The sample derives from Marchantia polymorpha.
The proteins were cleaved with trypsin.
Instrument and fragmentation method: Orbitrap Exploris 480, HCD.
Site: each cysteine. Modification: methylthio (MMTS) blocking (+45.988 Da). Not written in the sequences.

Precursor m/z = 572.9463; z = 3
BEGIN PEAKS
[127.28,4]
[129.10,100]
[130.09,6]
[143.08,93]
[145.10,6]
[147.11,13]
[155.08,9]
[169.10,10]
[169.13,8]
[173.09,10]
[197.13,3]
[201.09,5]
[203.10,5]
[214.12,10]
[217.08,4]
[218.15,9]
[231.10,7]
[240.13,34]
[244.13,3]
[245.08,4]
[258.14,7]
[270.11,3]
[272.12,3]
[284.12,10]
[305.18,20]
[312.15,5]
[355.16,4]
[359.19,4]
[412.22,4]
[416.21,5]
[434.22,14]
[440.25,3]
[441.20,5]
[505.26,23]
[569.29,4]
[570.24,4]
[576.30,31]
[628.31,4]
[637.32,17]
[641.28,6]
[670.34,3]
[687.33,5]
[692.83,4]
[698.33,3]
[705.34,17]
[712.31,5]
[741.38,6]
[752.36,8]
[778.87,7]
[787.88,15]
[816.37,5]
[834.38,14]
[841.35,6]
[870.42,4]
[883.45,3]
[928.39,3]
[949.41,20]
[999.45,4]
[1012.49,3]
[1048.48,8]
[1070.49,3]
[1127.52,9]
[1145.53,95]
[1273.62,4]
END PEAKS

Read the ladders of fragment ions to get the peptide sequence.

Precursor m/z = 572.9463, charge = 3+, neutral mass = 1715.817 Da.

y series read C-terminus first; origin at water plus a proton (19.018):
y1 147.11: +128.09 = K
y2 218.15: +71.04 = A
y3 305.18: +87.03 = S
y4 434.22: +129.04 = E
y5 505.26: +71.04 = A
y6 576.30: +71.04 = A
y7 705.34: +129.04 = E
y8 834.38: +129.04 = E
y9 949.41: +115.03 = D
y10 1048.48: +99.07 = V
y11 1145.53: +97.05 = P
y12 1273.62: +128.09 = K
From: last y ion; to: whole peptide (MH+); difference: 443.20 = an open gap

b ions: N-terminus first, starting mass one proton (1.007):
b2 143.08: +142.07 = possibly A + A
b3 214.12: +71.04 = A
b(n) 883.45: +669.33 = an open gap
b(n) 1012.49: +129.04 = E

From b 214.12, y 1273.62 and the neutral mass: 230.09 = a gap that may be E + T, or M + V (this step gives no order)

These singly charged ions give only part of the sequence: {142.07}A{230.09}KPVDEEAAESAK.

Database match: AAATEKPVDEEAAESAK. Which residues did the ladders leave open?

142.07 = AA (calculated 142.074)
230.09 = TE (calculated 230.090)
The peptide's calculated mass is 1715.821 Da.

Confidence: 99%
Labelled peaks: y1-H2O (129.10), y1-NH3 (130.09), b2 (143.08), AT-CO internal (145.10), y1 (147.11), AT-H2O internal (155.08), PV-CO internal (169.13), AT internal (173.09), PV internal (197.13), EA internal (201.09), TE-CO internal (203.10), b3 (214.12), ES internal (217.08), y2 (218.15), TE internal (231.10), EK-H2O internal (240.13), y5-H2O 2+ (244.13), DE internal (245.08), EK internal (258.14), EAA internal (272.12), y3 (305.18), PVD internal (312.15), TEK internal (359.19), y4-H2O (416.21), y4 (434.22), KPVD internal (440.25), PVDE internal (441.20), y5 (505.26), PVDEE internal (570.24), y6 (576.30), y12-H2O 2+ (628.31), y12 2+ (637.32), PVDEEA internal (641.28), y7-H2O (687.33), y13-H2O 2+ (692.83), y7 (705.34), y14 2+ (752.36), y15-H2O 2+ (778.87), y15 2+ (787.88), y8-H2O (816.37), y8 (834.38), b9 (883.45), y9 (949.41), b10 (1012.49), y10 (1048.48), y11-H2O (1127.52), y11 (1145.53), y12 (1273.62)